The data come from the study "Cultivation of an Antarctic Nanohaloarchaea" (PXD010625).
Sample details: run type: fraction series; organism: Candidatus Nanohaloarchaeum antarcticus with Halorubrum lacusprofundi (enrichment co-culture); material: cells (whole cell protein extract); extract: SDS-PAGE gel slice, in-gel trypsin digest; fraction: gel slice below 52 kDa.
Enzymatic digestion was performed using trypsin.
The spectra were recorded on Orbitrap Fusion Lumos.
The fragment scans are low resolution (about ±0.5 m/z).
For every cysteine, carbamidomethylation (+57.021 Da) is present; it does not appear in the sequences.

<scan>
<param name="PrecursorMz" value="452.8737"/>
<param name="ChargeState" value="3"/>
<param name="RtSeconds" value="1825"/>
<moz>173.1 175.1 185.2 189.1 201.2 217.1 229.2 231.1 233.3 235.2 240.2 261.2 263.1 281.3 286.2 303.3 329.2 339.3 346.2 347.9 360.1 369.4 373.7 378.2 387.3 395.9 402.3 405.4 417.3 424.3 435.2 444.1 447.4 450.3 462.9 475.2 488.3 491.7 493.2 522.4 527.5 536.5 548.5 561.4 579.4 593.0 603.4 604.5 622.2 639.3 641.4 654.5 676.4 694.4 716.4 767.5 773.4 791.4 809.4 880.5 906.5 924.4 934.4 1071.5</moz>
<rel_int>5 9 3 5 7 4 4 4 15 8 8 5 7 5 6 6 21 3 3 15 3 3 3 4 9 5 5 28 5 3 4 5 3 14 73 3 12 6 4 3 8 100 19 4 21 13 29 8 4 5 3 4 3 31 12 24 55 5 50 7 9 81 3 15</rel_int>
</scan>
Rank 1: GDLFDDDEFKR [0.99]
PTMs: none
Formula: C59H85N15O22
Monoisotopic mass: 1355.5994 Da
Precursor mass error: -0.1 ppm
Explained intensity: 57%
Observed mass: 1355.599 Da
Residues whose order the peaks leave open: G1-D2
Assigned peaks: b2 = 173.1, y1 = 175.1, y2 = 303.3, y5++ = 347.9, y6++ = 405.4, y3 = 450.3, y7++ = 462.9, y8-H2O++ or b9++ = 527.5, y8++ = 536.5, y4-H2O = 561.4, y4 = 579.4, y9++ = 593.0, y5 = 694.4, y6-H2O = 791.4, y6 = 809.4, y7-H2O = 906.5, y7 = 924.4, y8 = 1071.5